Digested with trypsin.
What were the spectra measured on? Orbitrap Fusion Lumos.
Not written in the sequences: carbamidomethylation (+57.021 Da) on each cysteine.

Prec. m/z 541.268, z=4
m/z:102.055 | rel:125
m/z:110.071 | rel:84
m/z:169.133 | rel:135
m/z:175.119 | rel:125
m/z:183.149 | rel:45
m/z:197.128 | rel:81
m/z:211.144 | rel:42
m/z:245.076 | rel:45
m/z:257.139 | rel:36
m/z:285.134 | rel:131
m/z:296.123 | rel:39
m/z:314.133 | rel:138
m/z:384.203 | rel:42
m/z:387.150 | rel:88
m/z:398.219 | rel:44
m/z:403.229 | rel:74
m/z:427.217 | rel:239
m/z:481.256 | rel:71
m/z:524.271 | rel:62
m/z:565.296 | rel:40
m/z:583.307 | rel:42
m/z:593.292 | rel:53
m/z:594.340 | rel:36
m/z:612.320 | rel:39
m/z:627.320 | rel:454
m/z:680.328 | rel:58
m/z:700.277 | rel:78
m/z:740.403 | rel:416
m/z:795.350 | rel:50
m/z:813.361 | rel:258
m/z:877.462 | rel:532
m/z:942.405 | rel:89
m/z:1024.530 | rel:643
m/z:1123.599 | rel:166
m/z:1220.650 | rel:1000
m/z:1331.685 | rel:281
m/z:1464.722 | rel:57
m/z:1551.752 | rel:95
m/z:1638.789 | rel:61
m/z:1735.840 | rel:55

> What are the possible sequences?
LPTDPSSDEPVFHISHIDR (confidence 99%)

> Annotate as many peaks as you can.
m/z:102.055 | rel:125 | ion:immonium E
m/z:110.071 | rel:84 | ion:immonium H
m/z:169.133 | rel:135 | ion:internal-PV-CO
m/z:175.119 | rel:125 | ion:y1
m/z:183.149 | rel:45 | ion:a2
m/z:197.128 | rel:81 | ion:internal-PV
m/z:211.144 | rel:42 | ion:b2
m/z:245.076 | rel:45 | ion:internal-DE
m/z:257.139 | rel:36 | ion:internal-FH-CO
m/z:285.134 | rel:131 | ion:internal-FH
m/z:296.123 | rel:39 | ion:internal-PTD-H2O
m/z:314.133 | rel:138 | ion:internal-PTD
m/z:384.203 | rel:42 | ion:internal-VFH
m/z:387.150 | rel:88 | ion:internal-DPSS
m/z:398.219 | rel:44 | ion:internal-FHI
m/z:403.229 | rel:74 | ion:y3
m/z:427.217 | rel:239 | ion:b4
m/z:481.256 | rel:71 | ion:internal-PVFH
m/z:524.271 | rel:62 | ion:b5
m/z:565.296 | rel:40 | ion:none
m/z:583.307 | rel:42 | ion:none
m/z:593.292 | rel:53 | ion:b6-H2O
m/z:594.340 | rel:36 | ion:internal-PVFHI
m/z:612.320 | rel:39 | ion:none
m/z:627.320 | rel:454 | ion:y5
m/z:680.328 | rel:58 | ion:b7-H2O
m/z:700.277 | rel:78 | ion:none
m/z:740.403 | rel:416 | ion:y6
m/z:795.350 | rel:50 | ion:b8-H2O
m/z:813.361 | rel:258 | ion:b8
m/z:877.462 | rel:532 | ion:y7
m/z:942.405 | rel:89 | ion:b9
m/z:1024.530 | rel:643 | ion:y8
m/z:1123.599 | rel:166 | ion:y9
m/z:1220.650 | rel:1000 | ion:y10
m/z:1331.685 | rel:281 | ion:y11-H2O
m/z:1464.722 | rel:57 | ion:y12
m/z:1551.752 | rel:95 | ion:y13
m/z:1638.789 | rel:61 | ion:y14
m/z:1735.840 | rel:55 | ion:y15

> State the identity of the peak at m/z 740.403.
Ion y6 is the peak at m/z 740.403: the last 6 residues (ISHIDR), charge 1+.

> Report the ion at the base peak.
Identity of m/z 1220.650: y10 - the last 10 residues (PVFHISHIDR), charge 1+.

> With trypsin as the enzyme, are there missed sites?
None present.

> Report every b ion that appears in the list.
b2, b4, b5, b8 and b9.